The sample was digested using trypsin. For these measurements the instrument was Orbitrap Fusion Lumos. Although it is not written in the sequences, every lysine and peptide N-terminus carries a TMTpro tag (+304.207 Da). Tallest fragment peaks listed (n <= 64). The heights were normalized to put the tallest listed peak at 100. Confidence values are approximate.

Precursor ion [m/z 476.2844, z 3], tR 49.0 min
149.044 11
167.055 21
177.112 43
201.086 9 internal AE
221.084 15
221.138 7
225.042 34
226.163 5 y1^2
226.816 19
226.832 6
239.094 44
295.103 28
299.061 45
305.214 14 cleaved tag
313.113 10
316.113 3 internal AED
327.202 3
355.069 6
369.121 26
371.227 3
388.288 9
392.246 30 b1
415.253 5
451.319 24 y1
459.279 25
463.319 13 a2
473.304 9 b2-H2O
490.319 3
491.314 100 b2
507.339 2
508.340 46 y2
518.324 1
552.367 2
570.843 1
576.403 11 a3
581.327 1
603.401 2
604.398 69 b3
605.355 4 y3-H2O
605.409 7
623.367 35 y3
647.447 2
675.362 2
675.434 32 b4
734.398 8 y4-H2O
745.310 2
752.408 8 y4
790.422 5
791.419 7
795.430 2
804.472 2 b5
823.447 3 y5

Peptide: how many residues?
Number of residues: 8.

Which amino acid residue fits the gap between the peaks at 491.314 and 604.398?
The residue mass of leucine or isoleucine (L/I) is 113.084, which matches the gap of 113.084.

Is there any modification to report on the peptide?
No, none to report.

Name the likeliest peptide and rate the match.
SVIAEDGK
Reliability: high, 99%

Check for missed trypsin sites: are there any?
No missed cleavages.

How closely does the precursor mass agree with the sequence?
The expected m/z is 476.2848, making the error -0.7 ppm.

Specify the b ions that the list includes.
b1, b2, b3, b4 and b5.